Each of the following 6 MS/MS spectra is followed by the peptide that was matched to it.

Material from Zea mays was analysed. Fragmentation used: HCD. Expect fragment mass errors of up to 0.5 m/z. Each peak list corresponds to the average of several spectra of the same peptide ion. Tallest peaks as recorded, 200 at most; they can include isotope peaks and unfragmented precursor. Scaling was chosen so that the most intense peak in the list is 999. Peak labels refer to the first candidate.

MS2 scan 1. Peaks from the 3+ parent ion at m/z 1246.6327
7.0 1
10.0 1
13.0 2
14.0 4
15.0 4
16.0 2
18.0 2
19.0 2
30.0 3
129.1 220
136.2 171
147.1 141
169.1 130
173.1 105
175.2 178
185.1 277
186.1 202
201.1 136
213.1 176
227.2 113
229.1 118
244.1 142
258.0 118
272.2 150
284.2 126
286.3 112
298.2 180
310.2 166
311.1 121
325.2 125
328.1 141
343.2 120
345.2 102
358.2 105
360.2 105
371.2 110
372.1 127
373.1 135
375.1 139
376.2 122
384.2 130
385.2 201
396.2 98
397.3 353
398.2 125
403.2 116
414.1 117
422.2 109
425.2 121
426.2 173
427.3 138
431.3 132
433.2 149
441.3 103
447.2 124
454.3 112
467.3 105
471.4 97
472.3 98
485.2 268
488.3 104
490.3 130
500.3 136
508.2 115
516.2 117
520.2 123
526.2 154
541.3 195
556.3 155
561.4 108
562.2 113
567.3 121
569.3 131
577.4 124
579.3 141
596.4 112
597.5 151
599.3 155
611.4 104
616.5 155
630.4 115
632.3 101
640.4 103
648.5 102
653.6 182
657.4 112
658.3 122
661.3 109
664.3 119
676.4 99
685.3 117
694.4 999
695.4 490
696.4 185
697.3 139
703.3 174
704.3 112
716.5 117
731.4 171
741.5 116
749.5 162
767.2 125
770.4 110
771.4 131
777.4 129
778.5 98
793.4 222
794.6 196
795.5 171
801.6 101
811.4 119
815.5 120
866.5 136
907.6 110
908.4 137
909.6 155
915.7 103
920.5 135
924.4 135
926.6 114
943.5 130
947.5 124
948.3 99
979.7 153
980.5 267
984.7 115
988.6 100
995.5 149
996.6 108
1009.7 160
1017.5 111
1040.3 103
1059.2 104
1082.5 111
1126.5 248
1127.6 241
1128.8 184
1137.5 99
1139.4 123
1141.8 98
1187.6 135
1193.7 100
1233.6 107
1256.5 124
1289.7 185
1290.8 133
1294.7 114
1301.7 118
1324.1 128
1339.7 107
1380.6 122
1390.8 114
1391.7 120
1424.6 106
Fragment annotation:
y1	147.1
y2	310.2
y3	397.3
y4	526.2
y6	694.4
y7	793.4
y8	908.4
y10	1126.5
y11	1289.7
b2	185.1
b4	403.2
b5	490.3
b6	561.4
b7	632.3
b9	866.5
b10	995.5
y5-H2O	579.3
b4-H2O	385.2
b8-H2O	777.4
imm(Y)	136.2
y3 M+1	398.2
y6 M+1	695.4
b10 M+1	996.6
y11 M+1	1290.8
Candidate peptides:
- LAAFSAAYAELESVLSGLNVLVETYFADVPAESYK, almost certain
Matched intensity: 24%

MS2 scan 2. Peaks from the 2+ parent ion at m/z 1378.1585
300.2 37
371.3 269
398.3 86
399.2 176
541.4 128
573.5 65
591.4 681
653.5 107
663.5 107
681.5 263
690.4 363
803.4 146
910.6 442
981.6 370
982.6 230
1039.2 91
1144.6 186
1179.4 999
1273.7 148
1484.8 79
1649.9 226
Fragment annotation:
y5	591.4
y6	690.4
y8	910.6
y9	981.6
y10	1144.6
y14	1649.9
y22 2+	1179.4
b4	399.2
b7	681.5
y5-H2O	573.5
b7-H2O	663.5
a4	371.3
a7	653.5
y9 M+1	982.6
Candidate peptides:
- ITALPGQPDGGVDFDQYAGYVTVDEK, highly likely
Matched intensity: 86%

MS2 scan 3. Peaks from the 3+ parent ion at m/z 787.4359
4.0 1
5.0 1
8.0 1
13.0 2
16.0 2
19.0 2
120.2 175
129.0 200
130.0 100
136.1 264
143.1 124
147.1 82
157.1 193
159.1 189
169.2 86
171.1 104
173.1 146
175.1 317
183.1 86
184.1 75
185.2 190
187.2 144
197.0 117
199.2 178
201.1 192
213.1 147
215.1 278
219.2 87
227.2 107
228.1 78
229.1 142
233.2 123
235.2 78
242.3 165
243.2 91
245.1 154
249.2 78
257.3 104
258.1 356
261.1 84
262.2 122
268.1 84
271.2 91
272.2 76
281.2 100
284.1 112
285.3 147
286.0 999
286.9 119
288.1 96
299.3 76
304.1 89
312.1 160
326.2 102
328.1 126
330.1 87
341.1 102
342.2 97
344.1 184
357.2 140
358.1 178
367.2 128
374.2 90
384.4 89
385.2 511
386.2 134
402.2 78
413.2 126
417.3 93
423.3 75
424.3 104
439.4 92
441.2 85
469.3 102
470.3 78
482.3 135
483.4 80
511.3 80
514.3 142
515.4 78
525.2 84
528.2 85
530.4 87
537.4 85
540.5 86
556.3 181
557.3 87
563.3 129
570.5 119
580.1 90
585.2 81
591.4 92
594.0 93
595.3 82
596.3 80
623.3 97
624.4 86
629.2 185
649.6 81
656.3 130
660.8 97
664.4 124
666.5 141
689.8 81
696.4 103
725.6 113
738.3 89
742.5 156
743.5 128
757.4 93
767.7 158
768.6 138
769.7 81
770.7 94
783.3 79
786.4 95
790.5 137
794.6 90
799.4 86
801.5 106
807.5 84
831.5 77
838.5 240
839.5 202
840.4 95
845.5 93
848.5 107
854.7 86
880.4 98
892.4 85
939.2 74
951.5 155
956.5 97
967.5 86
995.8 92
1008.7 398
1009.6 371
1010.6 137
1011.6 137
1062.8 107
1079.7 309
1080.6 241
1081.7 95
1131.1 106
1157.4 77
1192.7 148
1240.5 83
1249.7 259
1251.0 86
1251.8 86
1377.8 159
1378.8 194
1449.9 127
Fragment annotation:
y1	175.1
y2	312.1
y4	482.3
y5	595.3
y6	666.5
y8	838.5
y9	951.5
y10	1008.7
y11	1079.7
y12	1192.7
y13	1249.7
y14 2+	660.8
y15	1377.8
y18 2+	831.5
b2	173.1
b8	799.4
b12 2+	556.3
y11 M+1	1080.6
Candidate peptides:
- GDAVEDIVIAGAGLAGLATALGLHR, almost certain
Matched intensity: 17%

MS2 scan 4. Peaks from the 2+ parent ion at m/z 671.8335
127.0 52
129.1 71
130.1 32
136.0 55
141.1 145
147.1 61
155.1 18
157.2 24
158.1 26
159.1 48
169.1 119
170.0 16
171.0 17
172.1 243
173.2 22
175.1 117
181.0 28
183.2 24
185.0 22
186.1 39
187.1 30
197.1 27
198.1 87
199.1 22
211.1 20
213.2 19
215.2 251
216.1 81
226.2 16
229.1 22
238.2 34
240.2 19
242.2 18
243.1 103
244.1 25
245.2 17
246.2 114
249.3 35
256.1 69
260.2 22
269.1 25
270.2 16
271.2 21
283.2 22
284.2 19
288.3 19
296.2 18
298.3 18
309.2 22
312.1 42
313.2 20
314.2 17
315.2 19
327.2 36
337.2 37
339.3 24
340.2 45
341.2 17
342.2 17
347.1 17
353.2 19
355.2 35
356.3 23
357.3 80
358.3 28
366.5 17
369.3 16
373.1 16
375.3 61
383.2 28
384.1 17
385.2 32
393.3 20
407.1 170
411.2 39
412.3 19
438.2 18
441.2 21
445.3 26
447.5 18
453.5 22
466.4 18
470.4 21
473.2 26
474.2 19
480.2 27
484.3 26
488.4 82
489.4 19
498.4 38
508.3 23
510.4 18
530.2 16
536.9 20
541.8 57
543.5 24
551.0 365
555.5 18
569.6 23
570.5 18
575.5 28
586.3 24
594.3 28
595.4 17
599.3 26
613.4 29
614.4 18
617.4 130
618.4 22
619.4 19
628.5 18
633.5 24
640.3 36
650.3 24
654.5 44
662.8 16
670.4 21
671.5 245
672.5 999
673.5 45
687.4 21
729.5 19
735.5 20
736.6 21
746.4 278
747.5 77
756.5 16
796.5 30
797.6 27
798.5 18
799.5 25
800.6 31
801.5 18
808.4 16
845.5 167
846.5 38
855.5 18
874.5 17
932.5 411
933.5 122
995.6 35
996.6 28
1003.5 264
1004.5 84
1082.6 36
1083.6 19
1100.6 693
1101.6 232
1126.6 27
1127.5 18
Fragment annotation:
y1	175.1
y2	246.2
y3	375.3
y4	488.4
y5	617.4
y6	746.4
y7	845.5
y8	932.5
y9	1003.5
y10	1100.6
y10 2+	551.0
b3	172.1
b4	243.1
b5	340.2
b6	411.2
b10	855.5
y1-NH3	158.1
y3-H2O	357.3
y10-H2O 2+	541.8
b6-H2O	393.3
b7-H2O	480.2
a4	215.2
a6	383.2
y4 M+1	489.4
y5 M+1	618.4
y6 M+1	747.5
y7 M+1	846.5
y8 M+1	933.5
y9 M+1	1004.5
y10 M+1	1101.6
Candidate peptides:
- GGGAPASVEEIEAR, almost certain
Matched intensity: 47%

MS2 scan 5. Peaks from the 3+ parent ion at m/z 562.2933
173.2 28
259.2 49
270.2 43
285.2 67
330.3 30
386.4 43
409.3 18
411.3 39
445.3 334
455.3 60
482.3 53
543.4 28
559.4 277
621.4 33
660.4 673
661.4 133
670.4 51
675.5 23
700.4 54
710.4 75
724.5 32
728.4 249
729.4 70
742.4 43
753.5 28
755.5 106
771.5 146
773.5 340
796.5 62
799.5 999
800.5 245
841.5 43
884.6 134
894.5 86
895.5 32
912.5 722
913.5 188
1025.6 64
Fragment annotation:
y5	559.4
y6	660.4
y7	773.5
b4	455.3
b7	728.4
b8	799.5
b9	912.5
b10	1025.6
b12 2+	621.4
y2-NH3	259.2
y3-NH3	330.3
y7-H2O	755.5
y13-H2O 2+	675.5
b7-H2O	710.4
b9-H2O	894.5
a7	700.4
a8	771.5
a9	884.6
y6 M+1	661.4
b7 M+1	729.4
b8 M+1	800.5
b9-H2O M+1	895.5
b9 M+1	913.5
Candidate peptides:
- GLFHSDAALLTDPATR, almost certain
Matched intensity: 84%

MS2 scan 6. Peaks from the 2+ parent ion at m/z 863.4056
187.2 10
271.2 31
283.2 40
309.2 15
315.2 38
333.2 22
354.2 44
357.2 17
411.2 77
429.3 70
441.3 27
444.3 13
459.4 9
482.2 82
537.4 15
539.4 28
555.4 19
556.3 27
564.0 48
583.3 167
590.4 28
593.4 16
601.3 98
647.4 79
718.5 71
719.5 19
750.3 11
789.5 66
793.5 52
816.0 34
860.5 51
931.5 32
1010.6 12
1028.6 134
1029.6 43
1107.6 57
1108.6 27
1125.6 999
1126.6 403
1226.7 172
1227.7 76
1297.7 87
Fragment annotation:
y3	333.2
y6	590.4
y7	647.4
y8	718.5
y9	789.5
y10	860.5
y11	931.5
y12	1028.6
y13	1125.6
y14	1226.7
y15	1297.7
b6	429.3
b8	601.3
y3-H2O	315.2
y4-H2O	444.3
y12-H2O	1010.6
y13-H2O	1107.6
b4-H2O	283.2
b6-H2O	411.2
b7-H2O	482.2
b8-H2O	583.3
y8 M+1	719.5
y12 M+1	1029.6
y13 M+1	1126.6
y14 M+1	1227.7
Candidate peptides:
- GGDAGAATPPAAAAGGAEEGK, almost certain
Matched intensity: 87%